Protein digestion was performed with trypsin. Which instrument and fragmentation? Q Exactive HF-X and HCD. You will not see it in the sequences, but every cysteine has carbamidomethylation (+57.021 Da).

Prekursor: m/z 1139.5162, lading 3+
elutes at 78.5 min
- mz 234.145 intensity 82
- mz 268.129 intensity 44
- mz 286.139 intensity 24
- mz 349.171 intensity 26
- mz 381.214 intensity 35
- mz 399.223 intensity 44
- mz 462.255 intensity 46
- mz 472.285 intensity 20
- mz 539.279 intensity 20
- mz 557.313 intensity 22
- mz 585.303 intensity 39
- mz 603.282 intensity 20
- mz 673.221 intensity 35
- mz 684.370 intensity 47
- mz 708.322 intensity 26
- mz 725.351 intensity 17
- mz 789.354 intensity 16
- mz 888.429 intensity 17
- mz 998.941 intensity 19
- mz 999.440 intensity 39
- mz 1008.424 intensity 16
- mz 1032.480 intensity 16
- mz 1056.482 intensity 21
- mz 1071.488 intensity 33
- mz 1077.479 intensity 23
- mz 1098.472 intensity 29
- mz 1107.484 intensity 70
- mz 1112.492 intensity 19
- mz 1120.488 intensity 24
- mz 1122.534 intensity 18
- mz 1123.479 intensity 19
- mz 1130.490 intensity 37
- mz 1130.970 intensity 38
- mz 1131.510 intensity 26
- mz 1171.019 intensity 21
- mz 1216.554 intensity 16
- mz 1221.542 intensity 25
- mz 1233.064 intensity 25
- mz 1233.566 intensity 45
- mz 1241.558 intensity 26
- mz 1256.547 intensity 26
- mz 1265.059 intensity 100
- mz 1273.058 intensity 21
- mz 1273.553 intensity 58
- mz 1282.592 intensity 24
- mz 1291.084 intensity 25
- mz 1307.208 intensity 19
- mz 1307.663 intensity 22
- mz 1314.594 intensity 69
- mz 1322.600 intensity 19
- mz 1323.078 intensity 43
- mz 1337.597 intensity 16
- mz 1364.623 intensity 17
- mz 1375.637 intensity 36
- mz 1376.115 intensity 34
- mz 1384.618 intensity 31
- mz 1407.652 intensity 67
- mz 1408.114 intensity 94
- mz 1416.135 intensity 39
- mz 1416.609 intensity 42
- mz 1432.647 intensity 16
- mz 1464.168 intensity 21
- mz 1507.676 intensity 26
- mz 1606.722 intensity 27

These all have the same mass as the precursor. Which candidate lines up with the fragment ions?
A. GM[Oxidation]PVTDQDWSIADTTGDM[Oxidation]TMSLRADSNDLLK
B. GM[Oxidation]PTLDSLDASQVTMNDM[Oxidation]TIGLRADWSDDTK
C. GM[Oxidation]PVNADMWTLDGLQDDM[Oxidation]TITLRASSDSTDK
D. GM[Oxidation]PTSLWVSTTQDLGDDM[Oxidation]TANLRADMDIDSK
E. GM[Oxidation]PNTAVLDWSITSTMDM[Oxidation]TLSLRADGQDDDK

Answer: D
The matched b and y ions number 2 for A, 3 for B, 2 for C, 19 for D and 1 for E.

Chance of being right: 0.98
Assigned peaks: 234.145 [y2]; 268.129 [internal PTS-H2O]; 286.139 [internal PTS]; 349.171 [y3]; 399.223 [internal PTSL]; 462.255 [y4]; 539.279 [b6-CH4SO]; 585.303 [internal PTSLW]; 603.282 [b6]; 684.370 [internal PTSLWV]; 708.322 [y6]; 725.351 [y13++]; 789.354 [b7]; 888.429 [b8]; 998.941 [y18++]; 999.440 [y18++ iso1]; 1032.480 [y9-H2O]; 1056.482 [y19++]; 1071.488 [y29+++]; 1120.488 [y20++]; 1171.019 [y21++]; 1221.542 [y22++]; 1233.064 [y23-CH4SO++]; 1233.566 [y23-CH4SO++ iso1]; 1256.547 [y23-NH3++]; 1265.059 [y23++]; 1282.592 [y24-CH4SO++]; 1314.594 [y24++]; 1375.637 [y25-CH4SO++]; 1407.652 [y25++]; 1432.647 [y13-NH3]; 1464.168 [y26++]; 1507.676 [y27++]; 1606.722 [y29++]